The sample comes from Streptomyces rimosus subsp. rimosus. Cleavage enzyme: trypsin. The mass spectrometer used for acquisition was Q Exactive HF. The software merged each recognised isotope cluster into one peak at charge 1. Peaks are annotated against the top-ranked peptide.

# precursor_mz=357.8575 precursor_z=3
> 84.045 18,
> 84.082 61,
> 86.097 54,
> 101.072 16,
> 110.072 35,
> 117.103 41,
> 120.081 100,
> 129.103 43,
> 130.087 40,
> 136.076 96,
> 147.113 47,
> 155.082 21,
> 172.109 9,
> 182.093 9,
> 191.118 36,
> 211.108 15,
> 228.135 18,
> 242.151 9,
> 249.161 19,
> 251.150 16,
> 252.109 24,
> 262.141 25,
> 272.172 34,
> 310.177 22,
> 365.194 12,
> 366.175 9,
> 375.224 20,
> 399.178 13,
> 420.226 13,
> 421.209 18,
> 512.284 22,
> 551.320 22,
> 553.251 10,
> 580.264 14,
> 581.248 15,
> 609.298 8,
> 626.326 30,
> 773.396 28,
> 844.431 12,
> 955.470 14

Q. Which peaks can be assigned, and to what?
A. immonium Q-NH3 = 84.045, immonium K-NH3 = 84.082, immonium L/I = 86.097, immonium Q = 101.072, immonium H = 110.072, immonium F = 120.081, y1-H2O = 129.103, y1-NH3 = 130.087, y1 = 147.113, b2-NH3 = 211.108, b2 = 228.135, internal HL = 251.150, internal NH = 252.109, y2 = 262.141, internal NHL = 365.194, internal HLD = 366.175, y3 = 375.224, internal FNH = 399.178, y4 = 512.284, y5-NH3 = 609.298, y5 = 626.326, y6 = 773.396, y7 = 844.431, y8-NH3 = 955.470

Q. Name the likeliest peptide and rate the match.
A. VQAFNHLDK (confidence 0.99)

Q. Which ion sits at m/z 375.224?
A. Ion y3 is the peak at m/z 375.224: the last 3 residues (LDK), charge 1+.

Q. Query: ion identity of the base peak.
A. The m/z 120.081 peak is immonium F, meaning the immonium ion of phenylalanine.

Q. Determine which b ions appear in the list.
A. b2.

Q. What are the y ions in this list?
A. y1, y2, y3, y4, y5, y6 and y7.